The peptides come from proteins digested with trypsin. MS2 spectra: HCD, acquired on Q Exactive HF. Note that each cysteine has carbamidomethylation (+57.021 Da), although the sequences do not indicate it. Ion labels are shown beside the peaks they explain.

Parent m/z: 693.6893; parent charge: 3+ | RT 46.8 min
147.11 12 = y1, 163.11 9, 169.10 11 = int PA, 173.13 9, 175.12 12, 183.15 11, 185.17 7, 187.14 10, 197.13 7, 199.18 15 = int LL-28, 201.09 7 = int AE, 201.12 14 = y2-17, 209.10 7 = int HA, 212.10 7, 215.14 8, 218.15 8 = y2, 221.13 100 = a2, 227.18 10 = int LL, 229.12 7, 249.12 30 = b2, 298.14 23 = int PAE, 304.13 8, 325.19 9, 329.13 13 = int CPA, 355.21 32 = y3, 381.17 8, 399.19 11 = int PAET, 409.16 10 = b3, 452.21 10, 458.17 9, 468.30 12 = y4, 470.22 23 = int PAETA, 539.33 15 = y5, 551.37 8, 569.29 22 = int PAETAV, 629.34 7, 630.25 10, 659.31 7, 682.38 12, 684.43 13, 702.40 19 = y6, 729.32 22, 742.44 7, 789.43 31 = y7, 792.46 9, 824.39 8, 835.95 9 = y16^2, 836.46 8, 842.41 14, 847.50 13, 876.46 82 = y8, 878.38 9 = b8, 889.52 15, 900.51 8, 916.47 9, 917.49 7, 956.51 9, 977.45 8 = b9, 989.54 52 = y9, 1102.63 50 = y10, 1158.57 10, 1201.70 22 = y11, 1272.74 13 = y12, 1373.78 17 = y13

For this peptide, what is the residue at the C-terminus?
K, lysine.

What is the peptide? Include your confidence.
TFCPAETAVLLSSYALHAK (99%)

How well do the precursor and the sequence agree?
The computed m/z is 693.6908; the error is therefore -2.2 ppm.